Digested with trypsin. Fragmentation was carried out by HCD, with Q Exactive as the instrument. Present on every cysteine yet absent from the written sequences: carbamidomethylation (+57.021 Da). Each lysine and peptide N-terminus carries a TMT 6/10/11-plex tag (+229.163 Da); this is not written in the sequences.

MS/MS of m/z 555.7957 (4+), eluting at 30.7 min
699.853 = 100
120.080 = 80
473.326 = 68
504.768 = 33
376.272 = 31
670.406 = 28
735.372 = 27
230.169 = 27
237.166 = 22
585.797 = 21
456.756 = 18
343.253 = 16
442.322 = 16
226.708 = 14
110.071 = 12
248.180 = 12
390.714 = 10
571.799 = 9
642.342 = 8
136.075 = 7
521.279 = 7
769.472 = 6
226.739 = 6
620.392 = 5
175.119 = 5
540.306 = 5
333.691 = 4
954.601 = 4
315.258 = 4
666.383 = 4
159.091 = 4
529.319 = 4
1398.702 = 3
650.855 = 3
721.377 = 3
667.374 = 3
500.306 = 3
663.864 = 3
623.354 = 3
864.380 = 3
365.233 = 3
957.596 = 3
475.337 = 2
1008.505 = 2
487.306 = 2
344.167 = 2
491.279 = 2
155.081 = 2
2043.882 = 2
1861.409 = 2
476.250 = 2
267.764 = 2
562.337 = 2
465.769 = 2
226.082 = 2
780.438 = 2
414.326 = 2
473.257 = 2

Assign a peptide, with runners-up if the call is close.
NRPLSDEELDAMFPK
Certainty: 98%
Close rivals: -

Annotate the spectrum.
120.08 [immonium F], 230.17 [cleaved tag], 237.17 [y2^2], 376.27 [y1], 456.76 [b6^2], 473.33 [y2], 500.31 [b2], 521.28 [b7^2], 585.80 [b8^2], 620.39 [y3], 642.34 [b9^2], 699.85 [b10^2], 735.37 [b11^2], 1398.70 [b10]

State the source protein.
(thale cress) hypothetical protein (AN1_LOCUS26742, A0A654GF01), residues 360 to 374; number of other genes with the same peptide: 2.

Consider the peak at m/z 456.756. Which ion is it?
That's b6^2 at m/z 456.756, in other words the first 6 residues (NRPLSD), charge 2+.